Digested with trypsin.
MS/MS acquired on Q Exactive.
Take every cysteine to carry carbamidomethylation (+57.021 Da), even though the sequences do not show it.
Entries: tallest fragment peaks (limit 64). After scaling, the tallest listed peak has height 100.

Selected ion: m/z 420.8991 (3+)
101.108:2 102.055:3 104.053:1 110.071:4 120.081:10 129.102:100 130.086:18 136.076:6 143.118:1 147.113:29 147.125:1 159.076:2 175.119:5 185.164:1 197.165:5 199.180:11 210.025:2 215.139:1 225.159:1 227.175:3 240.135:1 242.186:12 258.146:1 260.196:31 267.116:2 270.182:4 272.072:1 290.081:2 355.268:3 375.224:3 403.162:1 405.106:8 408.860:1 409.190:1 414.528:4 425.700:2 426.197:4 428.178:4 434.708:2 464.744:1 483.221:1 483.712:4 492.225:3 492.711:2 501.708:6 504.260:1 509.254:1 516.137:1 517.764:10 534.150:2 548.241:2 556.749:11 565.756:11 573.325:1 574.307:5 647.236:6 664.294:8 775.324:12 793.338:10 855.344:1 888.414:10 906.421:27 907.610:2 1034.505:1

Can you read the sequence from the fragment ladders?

The precursor is at m/z 420.8991, its charge is 3+, and its neutral mass is 1259.675 Da.

y ladder from the C-terminus, baseline water + proton = 19.018:
y1 147.113: +128.095 = K
y2 260.196: +113.083 = L/I
y3 375.224: +115.028 = D
y4 504.260: +129.036 = E
y5 664.294: +160.034 = C(+57.02)
y6 793.338: +129.044 = E
y7 906.421: +113.083 = L/I
y8 1034.505: +128.084 = K
MH+ minus the last y ion: 226.18 = a mass that would fit L/I + L/I

With a proton (1.007) as the starting point, the b ladder from the N-terminus reads:
b2 227.175: +226.168 = a mass that would fit L/I + L/I
b3 355.268: +128.093 = K

Together the steps give [226.168]KLECEDLK, with each open stretch written as its mass. I and L are not distinguished.

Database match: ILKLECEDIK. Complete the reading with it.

- IL: calculated 226.168, observed 226.168
Total: 1259.680 Da calculated, 1259.675 Da from the precursor.

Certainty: 99%
Peaks accounted for: 101.108 (immonium K); 102.055 (immonium E); 129.102 (y1-H2O); 130.086 (y1-NH3); 147.113 (y1); 199.180 (a2); 227.175 (b2); 242.186 (y2-H2O); 260.196 (y2); 272.072 (internal EC-H2O); 290.081 (internal EC); 355.268 (b3); 375.224 (y3); 403.162 (internal LEC); 405.106 (internal CED); 504.260 (y4); 509.254 (y8-NH3^2); 517.764 (y8^2); 534.150 (internal ECED); 574.307 (y9^2); 664.294 (y5); 775.324 (y6-H2O); 793.338 (y6); 888.414 (y7-H2O); 906.421 (y7); 1034.505 (y8)